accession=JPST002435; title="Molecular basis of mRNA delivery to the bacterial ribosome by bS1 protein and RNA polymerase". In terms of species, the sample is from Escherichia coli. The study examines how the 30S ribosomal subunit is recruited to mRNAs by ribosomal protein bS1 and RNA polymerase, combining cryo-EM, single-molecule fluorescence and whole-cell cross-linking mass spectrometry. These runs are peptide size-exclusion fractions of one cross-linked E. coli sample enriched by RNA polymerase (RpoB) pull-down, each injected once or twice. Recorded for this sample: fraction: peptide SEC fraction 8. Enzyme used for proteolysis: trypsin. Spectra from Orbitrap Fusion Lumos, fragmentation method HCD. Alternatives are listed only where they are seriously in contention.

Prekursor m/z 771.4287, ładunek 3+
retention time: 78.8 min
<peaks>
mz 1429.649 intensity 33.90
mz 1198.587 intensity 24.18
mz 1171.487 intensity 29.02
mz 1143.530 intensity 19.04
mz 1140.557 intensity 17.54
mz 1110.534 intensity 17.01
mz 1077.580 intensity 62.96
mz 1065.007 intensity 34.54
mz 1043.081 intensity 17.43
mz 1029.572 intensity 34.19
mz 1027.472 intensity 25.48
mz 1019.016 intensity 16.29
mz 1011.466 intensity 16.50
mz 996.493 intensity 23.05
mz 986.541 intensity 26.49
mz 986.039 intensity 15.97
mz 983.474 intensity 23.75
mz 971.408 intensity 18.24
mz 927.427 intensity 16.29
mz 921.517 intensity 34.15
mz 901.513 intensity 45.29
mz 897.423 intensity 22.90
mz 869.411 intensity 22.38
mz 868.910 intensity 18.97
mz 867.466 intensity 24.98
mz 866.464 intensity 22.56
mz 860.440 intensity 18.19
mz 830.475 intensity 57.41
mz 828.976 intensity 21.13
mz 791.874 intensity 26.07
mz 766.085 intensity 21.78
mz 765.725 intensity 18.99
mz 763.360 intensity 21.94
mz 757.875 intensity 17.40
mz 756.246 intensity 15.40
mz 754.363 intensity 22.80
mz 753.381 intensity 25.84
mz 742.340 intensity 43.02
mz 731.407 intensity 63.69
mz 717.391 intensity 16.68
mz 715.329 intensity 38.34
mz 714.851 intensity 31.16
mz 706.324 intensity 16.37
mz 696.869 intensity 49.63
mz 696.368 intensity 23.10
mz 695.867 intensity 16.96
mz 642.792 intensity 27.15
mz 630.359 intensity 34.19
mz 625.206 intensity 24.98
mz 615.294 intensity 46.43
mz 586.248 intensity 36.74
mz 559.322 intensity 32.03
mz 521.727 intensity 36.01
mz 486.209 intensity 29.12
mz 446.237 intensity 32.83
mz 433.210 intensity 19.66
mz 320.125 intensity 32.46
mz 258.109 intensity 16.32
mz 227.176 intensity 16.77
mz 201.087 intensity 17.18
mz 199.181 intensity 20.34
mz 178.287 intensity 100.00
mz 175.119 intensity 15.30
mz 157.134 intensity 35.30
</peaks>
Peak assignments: none made
Proposed peptide: none found
Observed mass: 2311.264 Da